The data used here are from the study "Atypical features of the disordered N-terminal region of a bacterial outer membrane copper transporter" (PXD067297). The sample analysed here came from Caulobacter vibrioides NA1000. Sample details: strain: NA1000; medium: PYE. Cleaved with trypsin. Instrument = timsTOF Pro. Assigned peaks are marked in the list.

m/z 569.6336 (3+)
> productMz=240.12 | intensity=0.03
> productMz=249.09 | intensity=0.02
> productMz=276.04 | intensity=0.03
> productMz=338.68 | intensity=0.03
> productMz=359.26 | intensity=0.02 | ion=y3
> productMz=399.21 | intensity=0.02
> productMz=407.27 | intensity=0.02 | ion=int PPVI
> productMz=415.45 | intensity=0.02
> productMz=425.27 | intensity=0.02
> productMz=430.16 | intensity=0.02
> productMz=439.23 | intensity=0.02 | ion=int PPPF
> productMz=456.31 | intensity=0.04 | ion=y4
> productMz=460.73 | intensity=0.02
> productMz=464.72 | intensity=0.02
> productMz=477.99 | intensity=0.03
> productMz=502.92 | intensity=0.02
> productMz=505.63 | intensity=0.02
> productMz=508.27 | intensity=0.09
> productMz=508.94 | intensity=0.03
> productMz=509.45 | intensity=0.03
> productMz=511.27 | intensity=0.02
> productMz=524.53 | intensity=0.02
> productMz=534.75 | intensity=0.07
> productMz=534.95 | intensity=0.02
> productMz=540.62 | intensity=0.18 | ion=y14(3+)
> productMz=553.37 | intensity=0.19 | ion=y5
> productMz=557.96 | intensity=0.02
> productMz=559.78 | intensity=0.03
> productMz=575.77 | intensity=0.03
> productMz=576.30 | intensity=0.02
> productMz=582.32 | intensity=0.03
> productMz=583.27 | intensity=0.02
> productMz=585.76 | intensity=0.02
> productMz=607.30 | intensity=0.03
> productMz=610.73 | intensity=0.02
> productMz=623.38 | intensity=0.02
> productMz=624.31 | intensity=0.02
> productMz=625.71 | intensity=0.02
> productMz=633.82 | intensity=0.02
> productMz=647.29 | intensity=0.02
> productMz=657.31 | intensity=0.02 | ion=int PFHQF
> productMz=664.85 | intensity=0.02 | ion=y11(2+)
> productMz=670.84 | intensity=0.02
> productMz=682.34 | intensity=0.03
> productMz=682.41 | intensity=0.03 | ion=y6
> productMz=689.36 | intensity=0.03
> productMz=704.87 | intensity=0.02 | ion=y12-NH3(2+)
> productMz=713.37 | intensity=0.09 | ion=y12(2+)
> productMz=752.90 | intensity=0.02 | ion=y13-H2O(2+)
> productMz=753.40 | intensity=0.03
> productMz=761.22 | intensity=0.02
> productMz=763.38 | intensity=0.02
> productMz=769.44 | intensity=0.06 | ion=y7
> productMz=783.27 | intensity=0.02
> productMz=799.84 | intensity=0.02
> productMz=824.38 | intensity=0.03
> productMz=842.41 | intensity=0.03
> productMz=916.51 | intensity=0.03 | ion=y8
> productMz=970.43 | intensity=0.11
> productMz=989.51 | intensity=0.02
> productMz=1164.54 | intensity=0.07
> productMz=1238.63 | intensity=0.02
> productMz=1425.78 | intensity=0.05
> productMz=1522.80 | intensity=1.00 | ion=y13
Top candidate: SPPPFHQFSEPPVIK (confident, 99%)
PTMs: none; Monoisotopic mass: 1705.8828 Da; Precursor mass error: -2.2 ppm; Intensity explained: 56%; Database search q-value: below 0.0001; Organism: Caulobacter vibrioides; Neutral mass: 1705.879 Da; Peptide ends: one end was not made by the enzyme; Residues the ladder does not order: F5-Q7, V13-K15